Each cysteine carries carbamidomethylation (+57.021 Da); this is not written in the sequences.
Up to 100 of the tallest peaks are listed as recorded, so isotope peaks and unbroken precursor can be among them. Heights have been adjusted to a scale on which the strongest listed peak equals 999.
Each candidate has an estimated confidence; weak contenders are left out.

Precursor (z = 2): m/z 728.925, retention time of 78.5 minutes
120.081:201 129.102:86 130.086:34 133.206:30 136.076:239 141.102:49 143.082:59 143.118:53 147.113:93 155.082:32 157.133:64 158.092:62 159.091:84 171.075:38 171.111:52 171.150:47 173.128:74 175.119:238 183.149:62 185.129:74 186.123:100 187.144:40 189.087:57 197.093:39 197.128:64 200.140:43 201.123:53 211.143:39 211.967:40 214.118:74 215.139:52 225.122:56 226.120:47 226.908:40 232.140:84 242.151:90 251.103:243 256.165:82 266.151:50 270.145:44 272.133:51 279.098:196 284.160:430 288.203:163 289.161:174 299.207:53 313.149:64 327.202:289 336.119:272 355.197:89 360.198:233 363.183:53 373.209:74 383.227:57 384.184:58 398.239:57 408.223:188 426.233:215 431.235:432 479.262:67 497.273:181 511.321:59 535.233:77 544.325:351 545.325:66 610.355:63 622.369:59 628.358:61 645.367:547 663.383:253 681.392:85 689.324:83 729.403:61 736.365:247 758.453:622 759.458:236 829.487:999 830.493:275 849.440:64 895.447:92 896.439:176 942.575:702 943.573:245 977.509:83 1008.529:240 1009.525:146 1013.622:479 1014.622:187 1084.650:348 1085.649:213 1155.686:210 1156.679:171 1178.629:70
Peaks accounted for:
y1 +R 175.119
y2 +G 232.140
y3 +G 289.161
y4 +A 360.198
y5 +A 431.235
y6 +L 544.325
y7 +T 645.367
y8 +L 758.453
y9 +A 829.487
y10 +L 942.575
y11 +A 1013.622
y12 +A 1084.650
y13 +A 1155.686
b2 +ST 189.087
b4 +IA 373.209
b7 +AAL 628.358
y1-NH3 158.092
y3-NH3 272.133
b2-H2O 171.075
b3-H2O 284.160
b4-H2O 355.197
b5-H2O 426.233
b6-H2O 497.273
b7-H2O 610.355
b8-H2O 681.392
internal AA 143.082
internal IA-CO 157.133
internal IA 185.129
internal TI-CO 187.144
internal TI-H2O 197.128
internal AAA 214.118
internal TI 215.139
internal IAA 256.165
internal IAAA 327.202
y6 isotope 545.325
y8 isotope 759.458
y9 isotope 830.493
y10 isotope 943.573
y11 isotope 1014.622
y12 isotope 1085.649
y13 isotope 1156.679
Candidate: STIAAALALTLAAGGR, 99%
Molecular formula: C63H113N19O20 | Monoisotopic mass: 1455.8409 Da | Source protein: ATPase BagA (bagA, P9WKX5) | Species: Mycobacterium tuberculosis | Stretches of unproven order: S1-T2

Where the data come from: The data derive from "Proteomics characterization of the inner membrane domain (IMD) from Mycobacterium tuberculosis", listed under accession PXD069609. Organism: Mycobacterium tuberculosis TBR27. Recorded for this sample: material: inner membrane domain fraction; medium: Middlebrook 7H9 with OADC. enzyme=trypsin. The experiment used Q Exactive as its mass spectrometer.